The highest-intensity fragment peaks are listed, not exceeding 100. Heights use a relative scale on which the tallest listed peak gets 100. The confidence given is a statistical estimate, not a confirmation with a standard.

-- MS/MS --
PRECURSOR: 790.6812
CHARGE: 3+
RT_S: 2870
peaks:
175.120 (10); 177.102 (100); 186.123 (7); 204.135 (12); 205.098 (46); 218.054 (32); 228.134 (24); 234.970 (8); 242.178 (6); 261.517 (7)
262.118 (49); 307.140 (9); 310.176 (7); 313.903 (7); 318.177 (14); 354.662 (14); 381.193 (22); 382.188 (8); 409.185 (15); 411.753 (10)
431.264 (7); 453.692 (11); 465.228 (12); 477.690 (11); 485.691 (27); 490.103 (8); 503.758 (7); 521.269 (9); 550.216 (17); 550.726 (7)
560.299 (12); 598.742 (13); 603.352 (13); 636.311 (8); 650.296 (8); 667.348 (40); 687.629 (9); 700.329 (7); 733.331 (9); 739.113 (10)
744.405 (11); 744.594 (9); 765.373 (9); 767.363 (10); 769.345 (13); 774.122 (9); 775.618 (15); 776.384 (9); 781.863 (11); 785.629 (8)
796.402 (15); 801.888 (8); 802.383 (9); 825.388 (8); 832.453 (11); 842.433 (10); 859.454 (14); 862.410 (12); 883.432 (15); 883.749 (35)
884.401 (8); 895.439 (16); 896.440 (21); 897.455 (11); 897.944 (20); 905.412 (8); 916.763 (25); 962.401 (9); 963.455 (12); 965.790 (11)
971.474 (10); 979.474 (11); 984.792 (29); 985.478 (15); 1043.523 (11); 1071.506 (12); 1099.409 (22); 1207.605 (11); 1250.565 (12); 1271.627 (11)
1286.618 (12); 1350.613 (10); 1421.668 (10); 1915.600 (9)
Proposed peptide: RNGHNEM(+15.99)DEPMFTQPLM(+15.99)YK [0.99]
Modifications: oxidation on M7 and oxidation on M17
Calculated mass: 2369.0239 Da
Precursor mass error: -0.9 ppm
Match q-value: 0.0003
Protein: 2-oxoglutarate dehydrogenase complex component E1 (Ogdh, Q60597)
Location: 510-528
Observed mass: 2369.022 Da
Stretches of unproven order: R1-H4, N5-E6, M7-D8, T13-Q14, P15-M17, Y18-K19
Fragment ions: y2 +YK 310.176, y5 +PLM(+15.99) 667.348, y7 +TQ 896.440, y8 +F 1043.523, y10 +PM 1271.627, y10(2+) 636.311, b4 465.228, b6(2+) +NE 354.662, b8(2+) +M(+15.99)D 485.691, b9 +E 1099.409, b9(2+) 550.216, b10(2+) +P 598.742, y5-CH4SO 603.352, y7-CH4SO 832.453, prec-CH4SO(3+) 769.345

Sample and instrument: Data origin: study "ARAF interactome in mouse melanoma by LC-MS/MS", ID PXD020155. The analysed material came from Mus musculus. The study asks which proteins bind ARAF in NRAS-mutated mouse melanoma cells. Endogenous ARAF was immunoprecipitated from ARAF-only cells (BRAF and CRAF double knockout, 5 replicates) and from control cells with shRNA knockdown of ARAF (4 replicates). The immune complexes were compared by label-free quantitative LC-MS/MS. Conditions of this sample: strain: NRAS-mutated mouse melanoma cells; material: cultured melanoma cells; medium: HAM F-12 with 10% fetal bovine serum; extract: anti-ARAF immunoprecipitation, on-bead tryptic digest. The digest was prepared with trypsin. Instrument = Q Exactive HF-X; fragmentation = HCD.